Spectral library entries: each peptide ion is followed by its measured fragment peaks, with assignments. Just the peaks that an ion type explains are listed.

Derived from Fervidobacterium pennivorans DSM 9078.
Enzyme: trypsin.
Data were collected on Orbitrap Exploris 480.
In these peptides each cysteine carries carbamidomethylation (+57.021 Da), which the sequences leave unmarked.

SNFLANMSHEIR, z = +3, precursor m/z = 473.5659
-----
picco 120.081 int. 100 immonium F
picco 157.133 int. 10 internal LA-28
picco 174.087 int. 8 a2
picco 175.119 int. 20 y1
picco 185.055 int. 15 b2-17
picco 185.129 int. 7 internal LA
picco 186.087 int. 19 internal AN
picco 202.082 int. 47 b2
picco 233.165 int. 30 internal FL-28
picco 243.133 int. 10 internal EI
picco 261.161 int. 10 internal FL
picco 262.119 int. 4 internal NF
picco 277.656 int. 7 y4(2+)
picco 288.203 int. 16 y2
picco 299.172 int. 5 internal LAN
picco 321.172 int. 5 y5(2+)
picco 332.123 int. 6 b3-17
picco 349.149 int. 5 b3
picco 386.692 int. 6 y6(2+)
picco 443.713 int. 12 y7(2+)
picco 470.721 int. 6 y8-17(2+)
picco 479.232 int. 22 y8(2+)
picco 535.773 int. 9 y9(2+)
picco 554.304 int. 16 y4
picco 641.336 int. 37 y5
picco 772.377 int. 20 y6
picco 886.419 int. 20 y7
picco 957.456 int. 28 y8
-----
How sure: 99%

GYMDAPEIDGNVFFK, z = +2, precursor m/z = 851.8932
-----
picco 120.081 int. 19 immonium F
picco 129.102 int. 14 y1-18
picco 130.086 int. 5 y1-17
picco 136.076 int. 53 immonium Y
picco 147.112 int. 13 y1
picco 187.071 int. 4 internal DA
picco 193.097 int. 64 a2
picco 199.107 int. 9 internal PE-28
picco 221.092 int. 38 b2
picco 227.102 int. 23 internal PE
picco 247.074 int. 23 internal MD
picco 287.098 int. 4 internal DGN
picco 294.181 int. 15 y2
picco 318.110 int. 11 internal MDA
picco 340.188 int. 10 internal PEI
picco 352.131 int. 6 b3
picco 386.167 int. 6 internal DGNV
picco 410.135 int. 5 internal YMD
picco 441.250 int. 16 y3
picco 455.213 int. 12 internal PEID
picco 467.158 int. 12 b4
picco 510.201 int. 13 a5
picco 538.194 int. 6 b5
picco 540.318 int. 7 y4
picco 583.297 int. 18 y10(2+)
picco 626.278 int. 10 internal PEIDGN
picco 711.382 int. 26 y6
picco 826.407 int. 27 y7
picco 939.493 int. 25 y8
picco 1050.520 int. 4 y9-18
picco 1068.535 int. 14 y9
picco 1147.578 int. 4 y10-18
picco 1148.571 int. 7 y10-17
picco 1165.587 int. 100 y10
picco 1236.630 int. 14 y11
picco 1351.648 int. 15 y12
-----
How sure: 99%

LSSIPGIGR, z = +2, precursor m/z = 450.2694
-----
picco 129.113 int. 3 immonium R
picco 158.092 int. 3 y1-17
picco 173.128 int. 100 a2
picco 175.119 int. 19 y1
picco 183.113 int. 7 b2-18
picco 201.123 int. 65 b2
picco 250.154 int. 7 y5(2+)
picco 270.144 int. 18 b3-18
picco 288.155 int. 3 b3
picco 402.244 int. 3 y4
picco 482.271 int. 3 y5-17
picco 499.298 int. 53 y5
picco 786.452 int. 10 y8
-----
How sure: 98%